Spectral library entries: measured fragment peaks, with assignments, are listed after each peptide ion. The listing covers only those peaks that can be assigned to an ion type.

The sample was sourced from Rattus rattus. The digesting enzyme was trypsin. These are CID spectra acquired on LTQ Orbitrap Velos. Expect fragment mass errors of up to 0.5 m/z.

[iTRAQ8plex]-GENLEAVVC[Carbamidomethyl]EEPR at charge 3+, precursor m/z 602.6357
272.34	32	y2
359.85	9	b4^2
395.37	15	y6^2
401.32	19	y3
444.79	6	y7^2
459.96	69	b6^2
480.34	5	y8^2
509.33	100	b7^2
530.29	34	y4
531.34	8	y4 13C
544.69	4	y9^2
558.80	57	b8^2
605.25	7	b3
638.90	12	b9^2
658.38	4	y11^2
672.20	8	y5-H2O
690.17	82	y5
691.18	24	y5 13C
703.35	10	b10^2
718.30	12	b4
767.89	23	b11^2
789.13	56	y6
790.14	21	y6 13C
847.22	22	b5
848.20	8	b5 13C
888.15	10	y7
889.14	4	y7 13C
918.23	51	b6
919.20	19	b6 13C
959.14	9	y8
960.17	4	y8 13C
P(correct): 99%

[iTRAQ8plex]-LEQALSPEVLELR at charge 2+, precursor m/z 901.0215
288.25	26	y2
390.39	10	a1
417.37	8	y3
418.39	59	b1
419.40	9	b1 13C
519.43	8	a2
547.37	58	b2
548.38	11	b2 13C
629.47	32	y5
630.49	9	y5 13C
675.50	70	b3
676.51	14	b3 13C
718.55	10	a4
746.55	70	b4
747.54	19	b4 13C
855.61	97	y7
856.60	37	y7 13C
859.62	68	b5
860.66	25	b5 13C
928.61	34	b6-H2O
942.63	100	y8
943.64	45	y8 13C
946.65	48	b6
947.65	21	b6 13C
1055.69	74	y9
1056.67	34	y9 13C
1126.68	67	y10
1127.69	38	y10 13C
1172.71	18	b8
1173.65	11	b8 13C
1236.70	11	y11-H2O
1237.69	30	y11-NH3
1238.73	16	y11-NH3 13C
1254.75	64	y11
1255.71	40	y11 13C
1271.75	11	b9
1383.74	94	y12
1384.74	80	y12 13C
1513.80	21	b11
1514.82	21	b11 13C
P(correct): 99%

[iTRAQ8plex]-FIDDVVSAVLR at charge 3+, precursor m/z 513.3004
175.15	3	y1
288.29	9	y2
322.87	12	y6^2
372.26	3	y7^2
387.34	32	y3
388.33	4	y3 13C
447.74	54	b5^2
452.40	10	b1
458.42	37	y4
459.30	3	y4 13C
531.78	12	b7-H2O^2
540.75	21	b7^2
545.33	100	y5
546.41	13	y5 13C
565.40	9	b2
567.31	37	b8-H2O^2
576.51	3	b8^2
626.03	22	b9^2
644.46	71	y6
645.47	9	y6 13C
680.52	6	b3
682.43	10	b10^2
795.50	50	b4
796.45	5	b4 13C
894.57	66	b5
895.59	13	b5 13C
993.73	6	b6
1062.68	3	b7-H2O
P(correct): 99%

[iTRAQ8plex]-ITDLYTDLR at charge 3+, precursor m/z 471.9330
136.07	9	imm(Y)
175.16	2	y1
252.88	3	y4^2
288.28	20	y2
325.39	10	y5-H2O^2
334.38	21	y5^2
374.33	30	b4^2
381.88	24	y6-H2O^2
390.67	6	y6^2
403.28	17	y3
404.28	3	y3 13C
418.37	52	b1
419.44	5	b1 13C
489.89	15	y8-H2O^2
498.93	15	y8^2
501.31	4	b2-H2O
504.27	84	y4
505.26	14	y4 13C
506.42	17	b6^2
519.29	13	b2
554.92	11	b7-H2O^2
616.44	3	b3-H2O
634.41	100	b3
635.39	17	b3 13C
667.39	69	y5
668.41	19	y5 13C
747.52	58	b4
748.50	13	b4 13C
762.50	6	y6-H2O
780.46	2	y6
877.53	6	y7-H2O
895.55	3	y7
910.69	3	b5
P(correct): 99%

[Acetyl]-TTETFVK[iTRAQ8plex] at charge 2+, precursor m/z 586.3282
227.14	2	b2-H2O
356.23	6	b3-H2O
374.24	6	b3
447.25	2	a4
451.38	98	y1
452.37	9	y1 13C
457.24	21	b4-H2O
458.20	2	b4-H2O 13C
475.22	20	b4
476.27	3	b4 13C
505.96	12	y6-H2O^2
532.34	2	y2-H2O
550.41	100	y2
551.38	14	y2 13C
604.25	66	b5-H2O
605.29	16	b5-H2O 13C
622.29	21	b5
623.26	6	b5 13C
697.51	35	y3
698.49	8	y3 13C
703.31	6	b6-H2O
721.34	35	b6
722.39	12	b6 13C
798.54	17	y4
799.47	4	y4 13C
P(correct): 99%

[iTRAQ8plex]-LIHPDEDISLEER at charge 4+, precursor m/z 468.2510
273.82	11	y4^2
304.29	12	y2
317.37	26	y5^2
415.31	3	y3-H2O
433.31	71	y3
434.30	13	y3 13C
531.37	4	b2
546.33	32	y4
547.33	7	y4 13C
563.03	100	b7^2
615.31	4	y5-H2O
619.57	94	b8^2
633.38	31	y5
634.37	10	y5 13C
654.10	59	b9-H2O^2
663.08	40	b9^2
719.71	4	b10^2
P(correct): 99%